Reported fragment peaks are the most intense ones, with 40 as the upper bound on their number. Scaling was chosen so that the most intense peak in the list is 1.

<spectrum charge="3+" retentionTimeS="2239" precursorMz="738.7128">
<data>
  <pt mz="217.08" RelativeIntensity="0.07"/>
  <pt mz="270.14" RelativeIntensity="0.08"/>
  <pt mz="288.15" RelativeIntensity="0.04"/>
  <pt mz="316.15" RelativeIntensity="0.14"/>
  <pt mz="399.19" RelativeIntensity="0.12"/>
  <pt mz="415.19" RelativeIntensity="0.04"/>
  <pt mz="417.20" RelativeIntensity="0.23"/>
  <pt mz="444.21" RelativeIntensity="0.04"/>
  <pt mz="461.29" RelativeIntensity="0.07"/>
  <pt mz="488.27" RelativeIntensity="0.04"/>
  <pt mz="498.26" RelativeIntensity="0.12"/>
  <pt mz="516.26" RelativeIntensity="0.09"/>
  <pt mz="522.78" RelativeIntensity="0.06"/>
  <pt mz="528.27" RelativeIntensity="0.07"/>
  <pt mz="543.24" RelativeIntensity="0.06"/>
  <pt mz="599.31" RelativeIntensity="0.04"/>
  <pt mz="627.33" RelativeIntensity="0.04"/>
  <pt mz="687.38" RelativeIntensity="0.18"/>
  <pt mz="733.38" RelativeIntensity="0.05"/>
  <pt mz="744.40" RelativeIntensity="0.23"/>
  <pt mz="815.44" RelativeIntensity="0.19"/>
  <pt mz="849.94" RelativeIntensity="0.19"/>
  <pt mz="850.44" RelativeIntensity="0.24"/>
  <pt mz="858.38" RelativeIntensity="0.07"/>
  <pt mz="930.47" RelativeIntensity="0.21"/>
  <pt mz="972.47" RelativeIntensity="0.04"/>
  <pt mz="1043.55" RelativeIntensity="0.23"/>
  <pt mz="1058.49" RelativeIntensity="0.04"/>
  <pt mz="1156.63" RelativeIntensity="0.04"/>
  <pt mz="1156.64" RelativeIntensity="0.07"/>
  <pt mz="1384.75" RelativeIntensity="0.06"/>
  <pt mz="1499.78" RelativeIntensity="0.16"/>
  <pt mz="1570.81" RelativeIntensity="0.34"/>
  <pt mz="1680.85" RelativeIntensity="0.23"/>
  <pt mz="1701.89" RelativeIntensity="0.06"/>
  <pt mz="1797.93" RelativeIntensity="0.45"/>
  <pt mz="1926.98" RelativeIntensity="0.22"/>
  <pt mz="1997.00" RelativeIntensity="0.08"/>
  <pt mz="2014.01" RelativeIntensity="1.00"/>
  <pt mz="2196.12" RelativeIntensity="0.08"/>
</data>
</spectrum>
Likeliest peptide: SLSEVQADDLILDAGPESAKR
Match confidence: 99%
Modifications: none | Formula: C93H156N26O36 | Bonds covered: 14 of 20 | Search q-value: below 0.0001 | From protein: Phosphoglycerate kinase (pgk, B8H4J9) | Neutral mass: 2213.117 Da | Order not fixed by the main ion series: S1-L2, D9-L10, P16-E17, S18-R21
Matched peaks:
217.08 → int SE
270.14 → b3-H2O
288.15 → b3
316.15 → int SEV
399.19 → b4-H2O
415.19 → int ADDL
417.20 → b4
461.29 → y4
498.26 → b5-H2O
516.26 → b5
687.38 → y6
744.40 → y7
815.44 → y8
849.94 → y16^2
850.44 → y16^2 M+1
930.47 → y9
1043.55 → y10
1058.49 → b10
1156.63 → y11
1384.75 → y13
1499.78 → y14
1570.81 → y15
1680.85 → y16-H2O
1797.93 → y17
1926.98 → y18
1997.00 → y19-NH3
2014.01 → y19

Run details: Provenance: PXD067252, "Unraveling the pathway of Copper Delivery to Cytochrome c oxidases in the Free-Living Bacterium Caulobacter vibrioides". Taxonomy: Caulobacter vibrioides NA1000. Recorded for this sample: strain: NA1000; material: whole cells. Proteolysis: trypsin. The data come from timsTOF Pro.